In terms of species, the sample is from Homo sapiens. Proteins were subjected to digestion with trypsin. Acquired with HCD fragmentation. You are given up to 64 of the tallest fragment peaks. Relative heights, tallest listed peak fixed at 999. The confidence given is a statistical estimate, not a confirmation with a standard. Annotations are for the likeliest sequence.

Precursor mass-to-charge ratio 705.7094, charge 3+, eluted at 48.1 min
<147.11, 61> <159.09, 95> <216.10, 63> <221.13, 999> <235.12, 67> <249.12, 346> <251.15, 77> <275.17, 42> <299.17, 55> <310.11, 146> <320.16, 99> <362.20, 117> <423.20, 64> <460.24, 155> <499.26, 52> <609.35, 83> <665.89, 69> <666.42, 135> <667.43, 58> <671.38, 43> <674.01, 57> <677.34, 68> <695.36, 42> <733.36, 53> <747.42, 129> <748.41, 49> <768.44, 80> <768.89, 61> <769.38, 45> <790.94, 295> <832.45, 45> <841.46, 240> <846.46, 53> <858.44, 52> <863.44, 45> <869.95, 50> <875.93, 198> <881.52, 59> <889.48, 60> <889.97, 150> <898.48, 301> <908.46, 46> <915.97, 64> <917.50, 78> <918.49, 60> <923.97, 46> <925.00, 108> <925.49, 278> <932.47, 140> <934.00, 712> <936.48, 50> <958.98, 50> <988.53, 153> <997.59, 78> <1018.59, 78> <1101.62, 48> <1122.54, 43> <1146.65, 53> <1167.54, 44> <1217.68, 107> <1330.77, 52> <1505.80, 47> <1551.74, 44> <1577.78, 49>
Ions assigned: 147.11 = y1 +K, 275.17 = y3 +GA, 362.20 = y4 +S, 499.26 = y5 +H, 768.44 = y7 +RI, 881.52 = y8 +L, 1018.59 = y9 +H, 1146.65 = y10 +Q, 1217.68 = y11 +A, 609.35 = y11²⁺, 1330.77 = y12 +L, 665.89 = y12²⁺, 747.42 = y13²⁺ +Y, 790.94 = y14²⁺ +S, 841.46 = y15²⁺ +T, 898.48 = y16²⁺ +N, 934.00 = y17²⁺ +A, 249.12 = b2 +TF, 320.16 = b3 +A, 832.45 = y15-H2O²⁺, 889.48 = y16-H2O²⁺, 889.97 = y16-NH3²⁺, 925.00 = y17-H2O²⁺, 925.49 = y17-NH3²⁺, 221.13 = a2, 216.10 = internal NT, 251.15 = internal HL
Suggested sequence: TFANTSYLAQHLRIHSGAK - very strong
Theoretical neutral mass: 2114.1021 Da
Explained intensity: 64%
Bond coverage: 15 of 18
Source protein: Zinc finger protein 384 (ZNF384, Q8TF68)
Species: Homo sapiens
Precursor neutral mass: 2114.106 Da
Residues the ladder does not order: T1-F2, R13-I14, G17-A18